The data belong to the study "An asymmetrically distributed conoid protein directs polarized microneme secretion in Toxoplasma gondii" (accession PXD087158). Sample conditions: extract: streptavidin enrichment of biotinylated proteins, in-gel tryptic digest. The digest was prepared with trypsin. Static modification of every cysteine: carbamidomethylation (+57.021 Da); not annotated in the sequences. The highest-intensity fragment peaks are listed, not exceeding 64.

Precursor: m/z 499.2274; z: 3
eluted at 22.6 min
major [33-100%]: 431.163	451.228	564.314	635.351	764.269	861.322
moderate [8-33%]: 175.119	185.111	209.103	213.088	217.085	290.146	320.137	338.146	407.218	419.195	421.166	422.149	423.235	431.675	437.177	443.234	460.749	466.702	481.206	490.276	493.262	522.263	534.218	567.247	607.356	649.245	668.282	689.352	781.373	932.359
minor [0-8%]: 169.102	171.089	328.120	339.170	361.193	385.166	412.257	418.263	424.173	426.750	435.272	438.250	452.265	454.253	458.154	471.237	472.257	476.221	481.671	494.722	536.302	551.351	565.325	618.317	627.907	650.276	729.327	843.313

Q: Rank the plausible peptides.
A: HAEILAPDDDEDR [near certain]

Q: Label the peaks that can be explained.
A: 175.119 y(1)+ | 209.103 b(2)+ | 213.088 PD internal | 290.146 y(2)+ | 320.137 b(3)-H2O+ | 338.146 b(3)+ | 423.235 a(4)+ | 431.163 y(7)++ | 451.228 b(4)+ | 534.218 y(4)+ | 564.314 b(5)+ | 607.356 a(6)+ | 635.351 b(6)+ | 649.245 y(5)+ | 764.269 y(6)+ | 843.313 y(7)-H2O+ | 861.322 y(7)+ | 932.359 y(8)+